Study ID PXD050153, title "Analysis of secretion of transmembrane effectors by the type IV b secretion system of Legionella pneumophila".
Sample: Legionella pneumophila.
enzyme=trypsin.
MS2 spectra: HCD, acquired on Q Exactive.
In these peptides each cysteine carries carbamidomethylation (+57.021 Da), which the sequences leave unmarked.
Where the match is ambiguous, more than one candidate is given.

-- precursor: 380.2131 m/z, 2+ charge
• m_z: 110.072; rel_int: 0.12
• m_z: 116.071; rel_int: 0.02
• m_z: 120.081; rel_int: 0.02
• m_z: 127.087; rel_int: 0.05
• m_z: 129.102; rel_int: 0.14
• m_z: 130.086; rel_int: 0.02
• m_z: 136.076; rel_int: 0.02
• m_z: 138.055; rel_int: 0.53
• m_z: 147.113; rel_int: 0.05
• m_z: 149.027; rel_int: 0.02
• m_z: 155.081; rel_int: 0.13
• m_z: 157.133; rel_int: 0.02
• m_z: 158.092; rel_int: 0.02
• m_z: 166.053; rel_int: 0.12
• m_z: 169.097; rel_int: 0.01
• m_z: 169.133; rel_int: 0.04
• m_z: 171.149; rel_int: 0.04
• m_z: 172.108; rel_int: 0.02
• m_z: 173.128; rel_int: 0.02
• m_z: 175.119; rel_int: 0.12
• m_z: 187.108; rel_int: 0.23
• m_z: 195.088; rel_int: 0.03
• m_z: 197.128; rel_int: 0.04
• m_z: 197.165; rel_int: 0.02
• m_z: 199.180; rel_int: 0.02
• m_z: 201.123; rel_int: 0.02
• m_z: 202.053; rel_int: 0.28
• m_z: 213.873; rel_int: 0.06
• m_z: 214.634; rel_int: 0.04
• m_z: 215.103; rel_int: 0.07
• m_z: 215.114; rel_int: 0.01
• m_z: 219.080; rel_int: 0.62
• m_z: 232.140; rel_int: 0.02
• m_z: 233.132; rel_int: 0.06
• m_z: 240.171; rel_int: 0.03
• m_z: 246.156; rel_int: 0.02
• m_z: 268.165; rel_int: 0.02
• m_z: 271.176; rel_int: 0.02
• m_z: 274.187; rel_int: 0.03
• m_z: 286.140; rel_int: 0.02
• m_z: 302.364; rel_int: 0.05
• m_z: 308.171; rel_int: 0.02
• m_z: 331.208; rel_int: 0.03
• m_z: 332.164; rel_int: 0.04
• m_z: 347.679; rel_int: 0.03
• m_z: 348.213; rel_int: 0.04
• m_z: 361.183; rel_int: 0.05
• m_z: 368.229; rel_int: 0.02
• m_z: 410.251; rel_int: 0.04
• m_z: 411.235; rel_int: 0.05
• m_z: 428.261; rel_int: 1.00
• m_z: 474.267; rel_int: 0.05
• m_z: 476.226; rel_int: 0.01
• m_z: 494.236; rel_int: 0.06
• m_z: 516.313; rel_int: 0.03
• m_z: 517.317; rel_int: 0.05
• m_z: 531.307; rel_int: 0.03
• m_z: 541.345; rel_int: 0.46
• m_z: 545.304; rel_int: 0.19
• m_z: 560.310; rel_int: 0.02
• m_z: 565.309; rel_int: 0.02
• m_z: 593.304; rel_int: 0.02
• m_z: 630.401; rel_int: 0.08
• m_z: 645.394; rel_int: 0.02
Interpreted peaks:
175.119 → y(1) +R
232.140 → y(2) +G
331.208 → y(3) +V
428.261 → y(4) +P
214.634 → y(4)++
541.345 → y(5) +I
271.176 → y(5)++
219.080 → b(2) +AM(+15.99)
332.164 → b(3) +I
158.092 → y(1)-NH3
215.114 → y(2)-NH3
410.251 → y(4)-H2O
411.235 → y(4)-NH3
155.081 → b(2)-CH4SO
268.165 → b(3)-CH4SO
348.213 → precursor-CH4SO++
169.133 → internal-PV-CO
197.128 → internal-PV
Call: AM(+15.99)IPVGR (0.99)
Modified residues: oxidation on M2 | Calculated mass: 758.4109 Da | Bond coverage: 5 of 6 | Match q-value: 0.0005 | Protein match: ATP synthase subunit alpha 2 (atpA2, Q5ZR99) | Position in protein: 159-165 | Stretches of unproven order: A1-M2